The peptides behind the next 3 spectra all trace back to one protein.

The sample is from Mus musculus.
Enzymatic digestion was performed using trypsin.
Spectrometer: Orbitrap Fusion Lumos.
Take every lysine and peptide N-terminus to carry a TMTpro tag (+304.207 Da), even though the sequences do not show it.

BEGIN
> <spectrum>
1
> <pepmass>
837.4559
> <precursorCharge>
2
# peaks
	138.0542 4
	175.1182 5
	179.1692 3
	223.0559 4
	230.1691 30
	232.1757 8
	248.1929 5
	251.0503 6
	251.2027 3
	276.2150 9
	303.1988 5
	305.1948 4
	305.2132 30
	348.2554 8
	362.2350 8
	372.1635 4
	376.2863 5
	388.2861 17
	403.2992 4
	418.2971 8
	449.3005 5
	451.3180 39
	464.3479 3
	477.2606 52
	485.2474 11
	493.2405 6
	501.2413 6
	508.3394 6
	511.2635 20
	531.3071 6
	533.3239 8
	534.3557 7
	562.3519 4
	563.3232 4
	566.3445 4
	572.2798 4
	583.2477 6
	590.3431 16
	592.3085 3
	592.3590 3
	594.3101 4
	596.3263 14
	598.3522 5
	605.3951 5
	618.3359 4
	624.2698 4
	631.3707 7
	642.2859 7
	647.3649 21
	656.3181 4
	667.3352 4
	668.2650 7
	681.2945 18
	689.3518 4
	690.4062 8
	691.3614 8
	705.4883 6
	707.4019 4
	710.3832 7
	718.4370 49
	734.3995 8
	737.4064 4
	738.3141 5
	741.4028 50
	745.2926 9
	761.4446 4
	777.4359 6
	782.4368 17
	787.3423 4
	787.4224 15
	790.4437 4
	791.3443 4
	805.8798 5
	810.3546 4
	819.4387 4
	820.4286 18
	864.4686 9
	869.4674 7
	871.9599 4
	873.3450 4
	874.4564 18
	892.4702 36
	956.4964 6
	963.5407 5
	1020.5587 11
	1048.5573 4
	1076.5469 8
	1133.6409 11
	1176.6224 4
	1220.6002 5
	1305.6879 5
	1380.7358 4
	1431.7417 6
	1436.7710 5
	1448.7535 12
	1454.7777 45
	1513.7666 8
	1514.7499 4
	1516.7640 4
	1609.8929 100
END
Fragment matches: y1 at 451.3180, y2 at 598.3522, y4 at 782.4368, y5 at 869.4674, y6 at 956.4964, b1 at 362.2350, b2 at 477.2606, b3 at 590.3431, b4 at 647.3649, b7 at 892.4702, b9 at 1076.5469, y2-CH4SO at 534.3557, y4-CH4SO at 718.4370, y7-CH4SO at 963.5407, y8-CH4SO at 1020.5587, y9-CH4SO at 1133.6409, b6-H2O at 787.4224, b7-H2O at 874.4564, a3 at 562.3519, a7 at 864.4686, a9 at 1048.5573, intact tag at 305.2132
Proposed peptide: GDLGASSPSM(+15.99)K
Confidence: near certain

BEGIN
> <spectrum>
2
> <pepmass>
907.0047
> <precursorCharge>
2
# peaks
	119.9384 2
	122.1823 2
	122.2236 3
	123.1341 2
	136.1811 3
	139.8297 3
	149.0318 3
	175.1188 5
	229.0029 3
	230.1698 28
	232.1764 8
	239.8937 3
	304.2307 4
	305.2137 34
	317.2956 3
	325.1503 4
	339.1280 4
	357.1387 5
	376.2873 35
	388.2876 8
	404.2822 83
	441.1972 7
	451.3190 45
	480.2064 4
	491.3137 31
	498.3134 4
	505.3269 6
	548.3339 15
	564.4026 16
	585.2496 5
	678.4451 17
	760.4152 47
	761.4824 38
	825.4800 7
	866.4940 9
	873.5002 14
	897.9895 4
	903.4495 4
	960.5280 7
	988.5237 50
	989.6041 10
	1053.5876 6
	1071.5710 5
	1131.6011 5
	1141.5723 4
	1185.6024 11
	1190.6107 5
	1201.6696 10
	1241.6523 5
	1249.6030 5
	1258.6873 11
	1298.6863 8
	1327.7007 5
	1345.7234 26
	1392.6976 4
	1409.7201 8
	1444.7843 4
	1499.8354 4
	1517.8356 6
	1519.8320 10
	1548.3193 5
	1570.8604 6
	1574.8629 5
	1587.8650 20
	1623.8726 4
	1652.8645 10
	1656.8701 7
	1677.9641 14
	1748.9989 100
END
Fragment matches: y1 at 451.3190, y2 at 564.4026, y3 at 678.4451, y4 at 825.4800, y6 at 1053.5876, y10 at 1409.7201, b1 at 404.2822, b2 at 491.3137, b3 at 548.3339, b5 at 760.4152, b6 at 873.5002, b7 at 988.5237, b9 at 1249.6030, y4-CH4SO at 761.4824, y8-CH4SO at 1201.6696, y9-CH4SO at 1258.6873, y10-CH4SO at 1345.7234, y10-NH3 at 1392.6976, b9-CH4SO at 1185.6024, b10-CH4SO at 1298.6863, a1 at 376.2873, a7 at 960.5280, prec-H2O++ at 897.9895, int. SGPD at 357.1387, int. PDLD at 441.1972, intact tag at 305.2137
Proposed peptide: VSGPDLDM(+15.99)NLK
Confidence: near certain

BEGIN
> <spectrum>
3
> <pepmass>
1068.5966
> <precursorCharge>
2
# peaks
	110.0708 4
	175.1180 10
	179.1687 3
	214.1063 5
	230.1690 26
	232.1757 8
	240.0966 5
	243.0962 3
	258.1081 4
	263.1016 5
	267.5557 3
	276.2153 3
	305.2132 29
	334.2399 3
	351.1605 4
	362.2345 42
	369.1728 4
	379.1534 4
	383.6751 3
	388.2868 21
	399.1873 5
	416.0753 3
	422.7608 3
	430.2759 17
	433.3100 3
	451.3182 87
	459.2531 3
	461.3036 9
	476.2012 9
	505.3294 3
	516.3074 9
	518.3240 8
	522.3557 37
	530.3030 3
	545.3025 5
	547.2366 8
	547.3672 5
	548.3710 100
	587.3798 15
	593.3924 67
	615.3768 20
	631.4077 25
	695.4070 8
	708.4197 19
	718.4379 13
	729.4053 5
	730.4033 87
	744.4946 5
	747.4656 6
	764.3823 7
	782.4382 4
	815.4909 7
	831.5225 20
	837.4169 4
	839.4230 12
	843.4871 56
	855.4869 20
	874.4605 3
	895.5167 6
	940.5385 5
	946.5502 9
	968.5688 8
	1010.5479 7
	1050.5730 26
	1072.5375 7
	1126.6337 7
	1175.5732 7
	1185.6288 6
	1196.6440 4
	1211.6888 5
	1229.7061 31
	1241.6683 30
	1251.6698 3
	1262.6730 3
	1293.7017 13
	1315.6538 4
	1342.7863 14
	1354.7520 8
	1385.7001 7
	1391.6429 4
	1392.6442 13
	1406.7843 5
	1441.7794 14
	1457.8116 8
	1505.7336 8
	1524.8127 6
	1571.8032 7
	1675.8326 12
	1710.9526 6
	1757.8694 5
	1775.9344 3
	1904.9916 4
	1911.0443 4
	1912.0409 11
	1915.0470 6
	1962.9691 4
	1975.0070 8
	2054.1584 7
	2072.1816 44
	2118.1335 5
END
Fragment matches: y1 at 451.3182, y2 at 548.3710, y3 at 695.4070, y4 at 782.4382, y5 at 895.5167, y6 at 1010.5479, y8 at 1196.6440, y9 at 1293.7017, y10 at 1406.7843, b1 at 362.2345, b3 at 516.3074, b4 at 615.3768, b5 at 730.4033, b6 at 843.4871, b7 at 940.5385, b9 at 1126.6337, b10 at 1241.6683, b11 at 1354.7520, b12 at 1441.7794, y1-H2O at 433.3100, y3-CH4SO at 631.4077, y4-CH4SO at 718.4379, y5-CH4SO at 831.5225, y6-CH4SO at 946.5502, y9-CH4SO at 1229.7061, y10-CH4SO at 1342.7863, y11-CH4SO at 1457.8116, y14-CH4SO at 1710.9526, b13-CH4SO at 1524.8127, a1 at 334.2399, a4 at 587.3798, a6 at 815.4909, int. PGVD at 369.1728, int. PSVD at 399.1873, intact tag at 305.2132
Proposed peptide: GPGVDLPSVDLSM(+15.99)PK
Confidence: near certain

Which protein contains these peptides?
AHNAK nucleoprotein (Ahnak, E9Q616).